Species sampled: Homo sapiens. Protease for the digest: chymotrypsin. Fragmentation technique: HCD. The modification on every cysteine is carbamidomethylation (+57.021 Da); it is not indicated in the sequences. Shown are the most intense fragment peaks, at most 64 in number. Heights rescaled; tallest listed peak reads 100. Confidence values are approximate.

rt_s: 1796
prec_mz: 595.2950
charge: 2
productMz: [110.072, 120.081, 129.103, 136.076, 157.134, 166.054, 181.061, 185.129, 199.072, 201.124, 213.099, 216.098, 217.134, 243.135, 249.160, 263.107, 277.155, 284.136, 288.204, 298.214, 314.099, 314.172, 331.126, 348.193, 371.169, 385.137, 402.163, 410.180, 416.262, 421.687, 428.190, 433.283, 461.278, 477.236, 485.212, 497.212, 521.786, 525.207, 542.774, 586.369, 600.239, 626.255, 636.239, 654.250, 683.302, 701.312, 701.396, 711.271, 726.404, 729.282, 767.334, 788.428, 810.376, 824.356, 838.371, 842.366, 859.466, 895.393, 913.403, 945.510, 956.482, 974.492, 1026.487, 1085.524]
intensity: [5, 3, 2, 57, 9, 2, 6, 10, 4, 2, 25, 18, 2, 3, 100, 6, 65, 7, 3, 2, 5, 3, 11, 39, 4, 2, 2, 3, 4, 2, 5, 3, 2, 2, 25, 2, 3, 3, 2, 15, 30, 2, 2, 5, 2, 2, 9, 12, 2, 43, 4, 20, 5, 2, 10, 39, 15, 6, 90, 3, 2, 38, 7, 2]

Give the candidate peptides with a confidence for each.
SQDASDGLQRL (firm)

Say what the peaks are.
199.07 (b2-NH3) | 216.10 (b2) | 288.20 (y2) | 314.10 (b3-NH3) | 331.13 (b3) | 385.14 (b4-NH3) | 402.16 (b4) | 416.26 (y3) | 542.77 (y10-H2O++) | 586.37 (y5) | 701.40 (y6) | 788.43 (y7) | 859.47 (y8) | 956.48 (y9-H2O) | 974.49 (y9) | 1085.52 (y10-NH3)

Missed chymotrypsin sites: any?
Missed after L8; count 1.

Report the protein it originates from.
Endothelial protein C receptor (PROCR, Q9UNN8), residues 18 to 28.